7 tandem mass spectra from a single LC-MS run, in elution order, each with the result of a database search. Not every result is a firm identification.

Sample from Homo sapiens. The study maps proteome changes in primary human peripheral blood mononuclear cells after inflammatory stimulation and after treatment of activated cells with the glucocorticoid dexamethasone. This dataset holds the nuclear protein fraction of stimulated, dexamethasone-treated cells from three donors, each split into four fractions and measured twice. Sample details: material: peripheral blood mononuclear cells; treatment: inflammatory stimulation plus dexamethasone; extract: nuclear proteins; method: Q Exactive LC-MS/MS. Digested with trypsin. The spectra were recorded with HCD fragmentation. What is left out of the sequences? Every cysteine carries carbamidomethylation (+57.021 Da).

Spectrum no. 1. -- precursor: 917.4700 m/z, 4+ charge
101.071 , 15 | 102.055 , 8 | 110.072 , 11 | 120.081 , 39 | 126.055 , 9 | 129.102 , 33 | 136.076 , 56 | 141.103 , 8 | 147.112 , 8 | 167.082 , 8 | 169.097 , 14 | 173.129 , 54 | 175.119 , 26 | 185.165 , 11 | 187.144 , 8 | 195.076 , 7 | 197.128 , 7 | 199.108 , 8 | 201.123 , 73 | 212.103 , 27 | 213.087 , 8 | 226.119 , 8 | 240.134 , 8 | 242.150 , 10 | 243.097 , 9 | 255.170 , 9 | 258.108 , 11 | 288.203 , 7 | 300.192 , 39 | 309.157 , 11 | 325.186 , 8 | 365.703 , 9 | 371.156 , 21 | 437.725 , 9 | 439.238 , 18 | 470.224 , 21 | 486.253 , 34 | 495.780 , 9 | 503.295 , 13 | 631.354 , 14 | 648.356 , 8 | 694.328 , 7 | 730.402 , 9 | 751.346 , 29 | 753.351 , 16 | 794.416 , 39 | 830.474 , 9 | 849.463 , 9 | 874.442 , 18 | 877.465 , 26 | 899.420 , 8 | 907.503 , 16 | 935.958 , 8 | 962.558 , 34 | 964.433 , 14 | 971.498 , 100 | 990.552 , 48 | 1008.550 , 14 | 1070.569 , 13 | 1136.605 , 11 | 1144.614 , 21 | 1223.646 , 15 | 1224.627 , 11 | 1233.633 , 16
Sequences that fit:
* HRPEPLFIPPPPSYNPNPAASYSGATLYQSQLR as its M+1 isotope (0.90)
PTMs: none
Formula: C168H249N45O48
Matched intensity: 39%
Peaks accounted for: 101.071 [Imm-Q] | 102.055 [Imm-E] | 110.072 [Imm-H] | 120.081 [Imm-F] | 136.076 [Imm-Y] | 175.119 [y1] | 240.134 [int PAA] | 288.203 [y2] | 309.157 [b5++] | 365.703 [b6++] | 439.238 [b7++] | 495.780 [b8++] | 503.295 [y4] | 631.354 [y5] | 730.402 [b6] | 794.416 [y6] | 877.465 [b7] | 907.503 [y7] | 962.558 [a8] | 990.552 [b8] | 1008.550 [y8] | 1070.569 [b9-NH3] | 1136.605 [y10] | 1223.646 [y11]

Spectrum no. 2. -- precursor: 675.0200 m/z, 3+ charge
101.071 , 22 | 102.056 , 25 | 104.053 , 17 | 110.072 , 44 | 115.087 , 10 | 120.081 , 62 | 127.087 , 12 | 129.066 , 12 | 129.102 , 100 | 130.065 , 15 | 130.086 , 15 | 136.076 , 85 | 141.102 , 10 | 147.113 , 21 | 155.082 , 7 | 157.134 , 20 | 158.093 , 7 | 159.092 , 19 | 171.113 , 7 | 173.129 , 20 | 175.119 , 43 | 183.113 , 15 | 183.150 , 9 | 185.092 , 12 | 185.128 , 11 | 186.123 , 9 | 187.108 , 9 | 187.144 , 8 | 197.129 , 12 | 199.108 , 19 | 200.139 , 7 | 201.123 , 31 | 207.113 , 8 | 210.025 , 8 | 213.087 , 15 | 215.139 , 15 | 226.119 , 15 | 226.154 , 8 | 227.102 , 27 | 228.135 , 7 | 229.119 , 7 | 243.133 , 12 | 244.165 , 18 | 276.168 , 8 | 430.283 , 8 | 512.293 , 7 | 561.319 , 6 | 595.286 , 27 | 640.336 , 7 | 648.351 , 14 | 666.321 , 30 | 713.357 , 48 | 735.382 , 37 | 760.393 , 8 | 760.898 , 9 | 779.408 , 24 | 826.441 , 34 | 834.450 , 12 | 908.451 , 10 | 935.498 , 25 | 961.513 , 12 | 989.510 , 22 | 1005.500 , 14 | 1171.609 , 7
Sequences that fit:
* RLSPGSDIYVTVSSMALAR (0.90)
PTMs: none
Formula: C87H147N25O28S
Mass error: -9.2 ppm
Matched intensity: 31%
Peaks accounted for: 104.053 [Imm-M] | 127.087 [b2-NH3++] | 136.076 [Imm-Y] | 158.093 [y1-NH3] | 175.119 [y1] | 561.319 [y5] | 648.351 [y6] | 713.357 [b7] | 735.382 [y7] | 826.441 [b8] | 834.450 [y8] | 935.498 [y9] | 961.513 [a9] | 989.510 [b9] | 1171.609 [b11-H2O]

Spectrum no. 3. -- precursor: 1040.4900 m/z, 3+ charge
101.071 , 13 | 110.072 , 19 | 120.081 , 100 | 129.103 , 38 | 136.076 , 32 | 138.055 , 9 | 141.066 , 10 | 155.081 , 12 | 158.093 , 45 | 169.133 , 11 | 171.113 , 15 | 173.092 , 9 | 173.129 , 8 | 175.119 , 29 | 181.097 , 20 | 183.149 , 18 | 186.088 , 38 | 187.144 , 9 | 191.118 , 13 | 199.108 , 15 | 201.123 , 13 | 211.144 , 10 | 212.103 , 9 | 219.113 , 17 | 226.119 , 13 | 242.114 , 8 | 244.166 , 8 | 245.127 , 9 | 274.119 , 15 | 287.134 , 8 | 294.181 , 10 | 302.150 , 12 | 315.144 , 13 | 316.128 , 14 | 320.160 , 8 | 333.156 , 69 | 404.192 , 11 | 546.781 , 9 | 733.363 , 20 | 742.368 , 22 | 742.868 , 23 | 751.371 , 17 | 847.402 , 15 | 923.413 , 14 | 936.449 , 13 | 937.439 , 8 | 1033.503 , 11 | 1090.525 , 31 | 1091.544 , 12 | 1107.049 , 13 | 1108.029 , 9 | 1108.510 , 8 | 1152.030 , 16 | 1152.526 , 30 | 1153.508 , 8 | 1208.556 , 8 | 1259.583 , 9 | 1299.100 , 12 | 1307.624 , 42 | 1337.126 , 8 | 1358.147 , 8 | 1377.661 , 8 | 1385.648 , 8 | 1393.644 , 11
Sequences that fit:
* NAFATPTISLQESCDYLDRGQPASSFSR as its M+1 isotope (0.90)
PTMs: only the fixed ones
Formula: C133H204N38O47S
Matched intensity: 71%
Peaks accounted for: 101.071 [Imm-Q] | 120.081 [Imm-F] | 136.076 [Imm-Y] | 155.081 [int AT-H2O] | 158.093 [a2] | 171.113 [int TP-CO] | 173.092 [int AT] | 173.129 [int IS-CO] | 175.119 [y1] | 181.097 [int TP-H2O] | 186.088 [b2] | 191.118 [int AF-CO] | 199.108 [int TP] | 201.123 [int IS] | 219.113 [int AF] | 226.119 [int QP] | 245.127 [y2-NH3] | 302.150 [int FAT-H2O] | 315.144 [b3-H2O] | 316.128 [b3-NH3] | 320.160 [int FAT] | 333.156 [b3] | 404.192 [b4] | 546.781 [y10++] | 733.363 [y7-H2O] | 742.368 [y13++] | 742.868 [y13++ isotope] | 751.371 [y7] | 923.413 [y16++] | 936.449 [y9] | 1108.510 [y19++] | 1152.030 [y20++] | 1152.526 [y20++ isotope] | 1208.556 [y21++] | 1259.583 [b23-H2O++] | 1299.100 [y23-NH3++] | 1307.624 [y23++] | 1358.147 [y24++] | 1393.644 [y25++]

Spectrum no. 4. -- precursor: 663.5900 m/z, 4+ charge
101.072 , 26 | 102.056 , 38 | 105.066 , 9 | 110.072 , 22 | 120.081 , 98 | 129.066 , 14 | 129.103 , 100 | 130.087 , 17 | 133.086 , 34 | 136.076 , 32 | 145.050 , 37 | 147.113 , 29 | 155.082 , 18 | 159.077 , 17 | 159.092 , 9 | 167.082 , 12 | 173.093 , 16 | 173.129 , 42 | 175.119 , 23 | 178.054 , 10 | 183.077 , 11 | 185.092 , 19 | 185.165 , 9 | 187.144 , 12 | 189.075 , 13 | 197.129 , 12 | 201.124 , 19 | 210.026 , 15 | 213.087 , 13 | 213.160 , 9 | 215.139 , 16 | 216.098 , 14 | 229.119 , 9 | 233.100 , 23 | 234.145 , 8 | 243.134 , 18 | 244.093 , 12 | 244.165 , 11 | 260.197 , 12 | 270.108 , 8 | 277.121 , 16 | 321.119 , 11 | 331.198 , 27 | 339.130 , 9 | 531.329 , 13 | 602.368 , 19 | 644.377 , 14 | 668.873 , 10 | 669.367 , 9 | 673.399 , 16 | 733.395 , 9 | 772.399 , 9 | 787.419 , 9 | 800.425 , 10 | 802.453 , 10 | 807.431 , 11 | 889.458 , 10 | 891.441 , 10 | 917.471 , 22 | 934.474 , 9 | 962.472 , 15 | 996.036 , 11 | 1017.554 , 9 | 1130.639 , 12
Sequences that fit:
* EASSASQFEELEIVLKEKENELK as its M+1 isotope (0.35)
* EASSASQ(deam)FEELEIVLKEKENELK (0.25)
Peaks accounted for (top candidate): 101.072 [Imm-Q] | 102.056 [a1] | 120.081 [Imm-F] | 129.103 [y1-H2O] | 130.087 [y1-NH3] | 147.113 [y1] | 173.093 [a2] | 183.077 [b2-H2O] | 260.197 [y2] | 270.108 [b3-H2O] | 889.458 [y7] | 1017.554 [y8] | 1130.639 [y9]

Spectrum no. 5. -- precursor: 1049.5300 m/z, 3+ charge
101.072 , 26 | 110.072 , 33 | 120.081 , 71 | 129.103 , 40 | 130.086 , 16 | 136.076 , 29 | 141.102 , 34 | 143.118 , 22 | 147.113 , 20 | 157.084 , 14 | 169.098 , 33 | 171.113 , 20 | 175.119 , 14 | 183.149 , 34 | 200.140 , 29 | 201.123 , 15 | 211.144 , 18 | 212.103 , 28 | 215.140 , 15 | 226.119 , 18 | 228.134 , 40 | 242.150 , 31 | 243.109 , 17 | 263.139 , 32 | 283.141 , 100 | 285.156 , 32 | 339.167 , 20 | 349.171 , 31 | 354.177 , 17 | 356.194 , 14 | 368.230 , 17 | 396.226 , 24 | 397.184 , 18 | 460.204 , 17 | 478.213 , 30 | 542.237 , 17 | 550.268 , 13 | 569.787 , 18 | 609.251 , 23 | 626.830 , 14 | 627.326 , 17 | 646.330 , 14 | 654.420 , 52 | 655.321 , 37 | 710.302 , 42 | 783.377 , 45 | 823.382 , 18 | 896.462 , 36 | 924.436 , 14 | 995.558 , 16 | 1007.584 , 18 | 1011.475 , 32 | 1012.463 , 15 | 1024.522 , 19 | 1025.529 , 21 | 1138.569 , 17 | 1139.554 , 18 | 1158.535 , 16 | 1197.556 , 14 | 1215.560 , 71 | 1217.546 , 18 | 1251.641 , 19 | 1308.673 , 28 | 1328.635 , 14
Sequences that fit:
* FQEHLQLQNLGINPANIGFSTLTMESDK as its M+1 isotope (0.90)
PTMs: none
Formula: C138H217N37O45S
Matched intensity: 76%
Peaks accounted for: 101.072 [Imm-Q] | 110.072 [Imm-H] | 120.081 [Imm-F] | 129.103 [y1-H2O] | 130.086 [y1-NH3] | 141.102 [int PA-CO] | 143.118 [int LG-CO] | 147.113 [y1] | 169.098 [int PA] | 171.113 [int LG] | 200.140 [int NL-CO] | 212.103 [int NP] | 215.140 [int TL] | 228.134 [int NL] | 242.150 [int LQ] | 243.109 [int QN] | 283.141 [int NPA] | 285.156 [int NLG] | 349.171 [y3] | 356.194 [int LQN] | 396.226 [int INPA] | 397.184 [int NPAN] | 460.204 [y4-H2O] | 478.213 [y4] | 542.237 [b4] | 569.787 [b9++] | 609.251 [y5] | 627.326 [a5] | 646.330 [b11-NH3++] | 655.321 [b5] | 710.302 [y6] | 783.377 [b6] | 823.382 [y7] | 896.462 [b7] | 924.436 [y8] | 1011.475 [y9] | 1024.522 [b8] | 1025.529 [b8 isotope] | 1138.569 [b9] | 1158.535 [y10] | 1197.556 [y11-H2O] | 1215.560 [y11] | 1251.641 [b10] | 1308.673 [b11] | 1328.635 [y12]

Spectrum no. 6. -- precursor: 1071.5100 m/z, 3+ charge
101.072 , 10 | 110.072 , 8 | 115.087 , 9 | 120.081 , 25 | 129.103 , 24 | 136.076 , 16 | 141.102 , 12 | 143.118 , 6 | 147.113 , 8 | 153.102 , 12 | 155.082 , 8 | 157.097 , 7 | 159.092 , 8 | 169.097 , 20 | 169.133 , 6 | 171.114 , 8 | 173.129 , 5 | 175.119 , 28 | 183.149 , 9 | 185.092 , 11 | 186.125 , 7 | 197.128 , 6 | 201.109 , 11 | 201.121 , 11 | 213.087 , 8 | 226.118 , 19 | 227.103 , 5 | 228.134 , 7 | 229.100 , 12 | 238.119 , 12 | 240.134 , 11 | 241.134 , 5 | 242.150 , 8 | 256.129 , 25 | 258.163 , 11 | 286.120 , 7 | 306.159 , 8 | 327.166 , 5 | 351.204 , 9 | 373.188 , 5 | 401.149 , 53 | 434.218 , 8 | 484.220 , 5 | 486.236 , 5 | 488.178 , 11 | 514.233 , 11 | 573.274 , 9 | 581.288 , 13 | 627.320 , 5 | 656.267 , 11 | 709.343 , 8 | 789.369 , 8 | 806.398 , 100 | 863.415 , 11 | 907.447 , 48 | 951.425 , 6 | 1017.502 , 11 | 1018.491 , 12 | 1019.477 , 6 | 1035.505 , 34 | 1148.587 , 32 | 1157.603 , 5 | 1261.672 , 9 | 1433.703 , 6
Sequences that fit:
* VASSSSGNNFLSGSPASPMGDILQTPQFQMR as its M+1 isotope (0.90)
PTMs: none
Formula: C136H215N39O47S2
Matched intensity: 72%
Peaks accounted for: 101.072 [Imm-Q] | 120.081 [Imm-F] | 141.102 [int PA-CO] | 143.118 [a2] | 153.102 [b2-H2O] | 157.097 [int SP-CO] | 169.097 [int PA] | 171.114 [b2] | 173.129 [int LS-CO] | 175.119 [y1] | 185.092 [int SP] | 201.121 [int LS] | 226.118 [int PQ] | 229.100 [int PM] | 238.119 [int SPA-H2O] | 240.134 [b3-H2O] | 242.150 [int LQ] | 256.129 [int SPA] | 286.120 [int PMG] | 306.159 [y2] | 327.166 [b4-H2O] | 373.188 [int PQF] | 401.149 [int PMGD] | 434.218 [y3] | 484.220 [int PASPM] | 514.233 [int PMGDI] | 581.288 [y4] | 627.320 [int PMGDIL] | 709.343 [y5] | 789.369 [y6-NH3] | 806.398 [y6] | 907.447 [y7] | 951.425 [b10] | 1017.502 [y8-H2O] | 1035.505 [y8] | 1148.587 [y9] | 1261.672 [y10]

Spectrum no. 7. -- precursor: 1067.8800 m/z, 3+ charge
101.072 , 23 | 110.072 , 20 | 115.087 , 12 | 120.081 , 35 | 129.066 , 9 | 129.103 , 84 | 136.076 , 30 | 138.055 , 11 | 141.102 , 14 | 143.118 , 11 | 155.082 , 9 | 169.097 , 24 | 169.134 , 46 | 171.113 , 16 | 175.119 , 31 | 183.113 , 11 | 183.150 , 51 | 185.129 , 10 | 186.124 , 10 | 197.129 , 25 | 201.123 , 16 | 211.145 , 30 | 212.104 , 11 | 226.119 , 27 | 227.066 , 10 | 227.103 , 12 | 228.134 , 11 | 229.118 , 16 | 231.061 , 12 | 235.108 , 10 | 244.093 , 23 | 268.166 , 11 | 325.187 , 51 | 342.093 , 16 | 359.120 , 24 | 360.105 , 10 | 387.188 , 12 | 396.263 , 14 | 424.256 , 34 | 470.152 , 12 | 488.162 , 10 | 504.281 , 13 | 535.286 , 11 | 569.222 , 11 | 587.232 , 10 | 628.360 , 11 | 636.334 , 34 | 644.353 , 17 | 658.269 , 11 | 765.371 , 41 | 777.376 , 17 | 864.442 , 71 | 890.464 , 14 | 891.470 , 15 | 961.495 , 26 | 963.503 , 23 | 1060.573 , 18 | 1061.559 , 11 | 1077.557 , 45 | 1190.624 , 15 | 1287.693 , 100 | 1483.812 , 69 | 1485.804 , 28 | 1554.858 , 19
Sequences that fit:
* DFKLSDALAVEDDQVAPVPLNVVETSSSVR as its M+1 isotope (0.65)
* DFKLSDALAVEDDQ(deam)VAPVPLNVVETSSSVR (0.25)
Peaks accounted for (top candidate): 101.072 [Imm-Q] | 120.081 [Imm-F] | 141.102 [int AP-CO] | 143.118 [int AV-CO] | 169.097 [int AP] | 169.134 [int PV-CO] | 171.113 [int AV] | 175.119 [y1] | 183.113 [int LS-H2O] | 183.150 [int PL-CO] | 185.129 [int AL] | 197.129 [int PV] | 201.123 [int LS] | 211.145 [int PL] | 228.134 [int QV] | 229.118 [int VE] | 231.061 [int DD] | 235.108 [a2] | 244.093 [int DQ] | 268.166 [int VAP] | 325.187 [int PLN] | 342.093 [int EDD-H2O] | 359.120 [int DDQ] | 360.105 [int EDD] | 387.188 [int LSDA] | 424.256 [int VPLN] | 488.162 [int EDDQ] | 504.281 [b4] | 535.286 [y5] | 636.334 [y6] | 644.353 [y12++] | 765.371 [y7] | 777.376 [b7] | 864.442 [y8] | 890.464 [b8] | 891.470 [b8 isotope] | 961.495 [b9] | 963.503 [y9] | 1060.573 [b10] | 1061.559 [parent-H2O+++] | 1077.557 [y10] | 1190.624 [y11] | 1287.693 [y12] | 1483.812 [y14] | 1554.858 [y15]